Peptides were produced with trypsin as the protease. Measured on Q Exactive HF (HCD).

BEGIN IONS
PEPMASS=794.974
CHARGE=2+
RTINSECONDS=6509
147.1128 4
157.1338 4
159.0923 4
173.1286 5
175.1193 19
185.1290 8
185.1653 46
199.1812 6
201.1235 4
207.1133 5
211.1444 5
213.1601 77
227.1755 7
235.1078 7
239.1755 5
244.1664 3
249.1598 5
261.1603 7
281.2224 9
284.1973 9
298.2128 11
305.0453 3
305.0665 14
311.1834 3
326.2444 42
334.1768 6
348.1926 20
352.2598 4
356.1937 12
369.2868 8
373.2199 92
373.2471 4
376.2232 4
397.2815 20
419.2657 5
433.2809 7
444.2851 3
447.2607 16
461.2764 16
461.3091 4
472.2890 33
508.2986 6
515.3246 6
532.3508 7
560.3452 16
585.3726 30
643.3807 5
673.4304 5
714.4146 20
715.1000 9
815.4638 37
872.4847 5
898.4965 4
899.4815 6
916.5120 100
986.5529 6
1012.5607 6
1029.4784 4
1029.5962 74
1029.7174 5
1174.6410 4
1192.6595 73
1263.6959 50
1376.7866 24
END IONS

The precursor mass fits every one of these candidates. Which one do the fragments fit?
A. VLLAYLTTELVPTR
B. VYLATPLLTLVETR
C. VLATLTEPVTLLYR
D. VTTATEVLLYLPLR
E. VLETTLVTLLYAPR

Option: A; peptide: VLLAYLTTELVPTR. Matched fragment ions of the b and y series: 16 for A, 3 for B, 4 for C, 4 for D and 3 for E.

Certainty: 99%
Ions assigned: 157.1338 is internal LA-CO | 175.1193 is y1 | 185.1290 is internal LA | 185.1653 is a2 | 199.1812 is internal LL-CO | 207.1133 is internal AY-CO | 213.1601 is b2 | 227.1755 is internal LL | 235.1078 is internal AY | 298.2128 is internal LLA | 326.2444 is b3 | 348.1926 is internal LAY | 356.1937 is y3-NH3 | 369.2868 is a4 | 373.2199 is y3 | 397.2815 is b4 | 461.2764 is internal LLAY | 472.2890 is y4 | 532.3508 is a5 | 560.3452 is b5 | 585.3726 is y5 | 673.4304 is b6 | 714.4146 is y6 | 815.4638 is y7 | 898.4965 is y8-H2O | 899.4815 is y8-NH3 | 916.5120 is y8 | 986.5529 is b9-H2O | 1012.5607 is y9-NH3 | 1029.5962 is y9 | 1174.6410 is y10-H2O | 1192.6595 is y10 | 1263.6959 is y11 | 1376.7866 is y12